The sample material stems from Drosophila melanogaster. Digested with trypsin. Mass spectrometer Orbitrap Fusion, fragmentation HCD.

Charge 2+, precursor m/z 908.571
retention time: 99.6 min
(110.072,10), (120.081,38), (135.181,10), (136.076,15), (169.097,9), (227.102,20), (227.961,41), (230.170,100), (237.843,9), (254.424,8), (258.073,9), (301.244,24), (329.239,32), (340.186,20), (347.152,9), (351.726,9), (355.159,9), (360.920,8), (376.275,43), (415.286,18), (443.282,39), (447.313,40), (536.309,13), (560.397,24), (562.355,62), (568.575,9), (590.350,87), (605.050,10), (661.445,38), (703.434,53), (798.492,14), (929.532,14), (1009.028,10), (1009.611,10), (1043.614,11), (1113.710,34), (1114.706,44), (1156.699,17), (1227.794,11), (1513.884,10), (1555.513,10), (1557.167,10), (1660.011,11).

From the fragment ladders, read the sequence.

Neutral precursor mass: 1815.127 Da, from m/z 908.571 at charge 2+.

For the y series, read from the C-terminus and start from water plus a proton (19.018):
y1 376.275: +357.257 = K(+229.16)
y2 447.313: +71.038 = A
y3 560.397: +113.084 = L/I
y4 661.445: +101.048 = T
y ion 1113.710: +452.265 = unidentified residues
Last y ion to whole peptide (MH+): 702.42 = unidentified residues

b series | from N-terminus | start H+ (1.007):
b1 329.239: +328.232 = V with the terminal +229.16
b2 443.282: +114.043 = N
b3 590.350: +147.068 = F
b4 703.434: +113.084 = L/I
b6 929.532: +226.098 = possibly E + P (order not shown)

Between the cleavages of b 929.532 and y 661.445, by the precursor mass: 226.16 = a gap consistent with L/I + L/I

Sequence with mass gaps: (+229.16)-VNFL[gap 226.098][gap 226.16]TLAK(+229.16). Read L as L or I.

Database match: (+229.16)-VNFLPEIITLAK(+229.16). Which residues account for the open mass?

226.098: PE, 226.095 by calculation
226.16: II, 226.168 by calculation
Peptide mass: 1815.128 Da (calculated).

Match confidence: 99%
Matched peaks:
120.081 → imm. F
227.102 → int. PE
230.170 → tag ion
301.244 → a1
329.239 → b1
340.186 → int. LPE
376.275 → y1
415.286 → a2
443.282 → b2
447.313 → y2
560.397 → y3
562.355 → a3
590.350 → b3
661.445 → y4
703.434 → b4
929.532 → b6
1113.710 → y8
1114.706 → y8 M+1